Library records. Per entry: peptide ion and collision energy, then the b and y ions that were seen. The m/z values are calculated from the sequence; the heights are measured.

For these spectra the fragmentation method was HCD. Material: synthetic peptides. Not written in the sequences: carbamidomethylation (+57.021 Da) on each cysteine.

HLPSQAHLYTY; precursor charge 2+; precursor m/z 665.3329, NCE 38
1. [182.08,54] = y1
2. [251.15,1000] = b2
3. [282.15,3] = b5^2
4. [283.13,78] = y2
5. [317.67,10] = b6^2
6. [384.19,222] = y6^2
7. [386.20,214] = b7^2
8. [435.24,5] = b4
9. [442.74,30] = b8^2
10. [446.19,5] = y3
11. [524.27,8] = b9^2
12. [563.29,38] = b5
13. [634.33,531] = b6
14. [696.34,41] = y5
15. [767.37,11] = y6
16. [771.39,48] = b7
17. [884.47,6] = b8
18. [982.46,8] = y8
19. [1079.52,36] = y9

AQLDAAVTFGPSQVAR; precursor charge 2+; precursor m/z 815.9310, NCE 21
1. [175.12,43] = y1
2. [200.10,184] = b2
3. [246.16,69] = y2
4. [313.19,88] = b3
5. [345.22,48] = y3
6. [428.21,101] = b4
7. [473.28,19] = y4
8. [499.25,161] = b5
9. [570.29,298] = b6
10. [602.33,8] = y12^2
11. [657.37,366] = y6
12. [669.36,427] = b7
13. [714.39,790] = y7
14. [716.38,103] = y14^2
15. [770.40,178] = b8
16. [780.41,19] = y15^2
17. [861.46,471] = y8
18. [917.47,170] = b9
19. [962.51,1000] = y9
20. [974.49,125] = b10
21. [1061.57,413] = y10
22. [1132.61,247] = y11
23. [1158.58,9] = b12
24. [1203.65,92] = y12
25. [1286.64,18] = b13
26. [1318.68,138] = y13
27. [1385.71,27] = b14
28. [1431.76,70] = y14
29. [1456.74,16] = b15

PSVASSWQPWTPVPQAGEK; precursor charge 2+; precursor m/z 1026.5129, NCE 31
1. [147.11,32] = y1
2. [185.09,112] = b2
3. [276.16,11] = y2
4. [284.16,154] = b3
5. [333.18,81] = y3
6. [355.20,188] = b4
7. [404.21,119] = y4
8. [442.23,91] = b5
9. [529.26,68] = b6
10. [532.27,31] = y5
11. [629.33,1000] = y6
12. [715.34,55] = b7
13. [728.39,24] = y7
14. [825.45,462] = y8
15. [843.40,178] = b8
16. [926.49,135] = y9
17. [934.47,7] = y17^2
18. [940.45,13] = b9
19. [1112.57,39] = y10
20. [1126.53,14] = b10
21. [1209.63,623] = y11
22. [1227.58,23] = b11
23. [1337.68,36] = y12
24. [1423.70,27] = b13
25. [1523.76,33] = y13
26. [1610.80,24] = y14
27. [1697.83,22] = y15
28. [1768.87,11] = y16

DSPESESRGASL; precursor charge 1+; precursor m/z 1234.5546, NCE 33
1. [429.16,17] = b4
2. [503.29,23] = y5
3. [590.33,302] = y6
4. [645.24,33] = b6
5. [806.40,238] = y8
6. [888.37,134] = b8
7. [1016.43,24] = b10
8. [1032.50,62] = y10
9. [1103.46,39] = b11
10. [1119.53,1000] = y11

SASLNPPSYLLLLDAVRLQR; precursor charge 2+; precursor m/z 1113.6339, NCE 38
1. [159.08,304] = b2
2. [175.12,543] = y1
3. [246.11,768] = b3
4. [303.18,73] = y2
5. [359.19,113] = b4
6. [416.26,175] = y3
7. [473.24,121] = b5
8. [570.29,66] = b6
9. [736.95,66] = y12^2
10. [742.47,827] = y6
11. [828.99,193] = y14^2
12. [857.50,148] = y7
13. [877.52,1000] = y15^2
14. [934.54,80] = y16^2
15. [970.58,51] = y8
16. [1083.66,113] = y9
17. [1196.75,53] = y10